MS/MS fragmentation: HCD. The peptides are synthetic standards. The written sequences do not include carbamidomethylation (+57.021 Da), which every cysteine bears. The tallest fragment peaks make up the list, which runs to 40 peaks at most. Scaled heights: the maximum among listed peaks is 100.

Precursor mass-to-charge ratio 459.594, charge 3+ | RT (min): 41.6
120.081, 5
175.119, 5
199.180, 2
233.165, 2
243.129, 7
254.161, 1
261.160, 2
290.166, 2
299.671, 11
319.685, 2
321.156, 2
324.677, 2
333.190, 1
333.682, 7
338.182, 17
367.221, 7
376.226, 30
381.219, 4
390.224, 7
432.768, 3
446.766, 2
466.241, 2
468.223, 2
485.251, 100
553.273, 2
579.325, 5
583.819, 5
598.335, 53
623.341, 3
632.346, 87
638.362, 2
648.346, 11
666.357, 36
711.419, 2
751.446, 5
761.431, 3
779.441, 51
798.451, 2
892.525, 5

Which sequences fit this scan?
1) LPRPDSLIFYR (0.99)

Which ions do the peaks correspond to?
120.081 [imm(F)] | 175.119 [y1] | 233.165 [int. IF-CO] | 243.129 [y3(2+)] | 254.161 [int. PR] | 261.160 [int. IF] | 290.166 [b5(2+)] | 299.671 [y4(2+)] | 321.156 [y2-NH3] | 324.677 [b6-H2O(2+)] | 333.682 [b6(2+)] | 338.182 [y2] | 381.219 [b7-H2O(2+)] | 390.224 [b7(2+)] | 446.766 [b8(2+)] | 466.241 [int. PRPD] | 468.223 [y3-NH3] | 485.251 [y3] | 553.273 [int. PRPDS] | 579.325 [b5] | 583.819 [y9(2+)] | 598.335 [y4] | 623.341 [y10-H2O(2+)] | 632.346 [y10(2+)] | 638.362 [a6] | 648.346 [b6-H2O] | 666.357 [b6] | 711.419 [y5] | 751.446 [a7] | 761.431 [b7-H2O] | 779.441 [b7] | 798.451 [y6] | 892.525 [b8]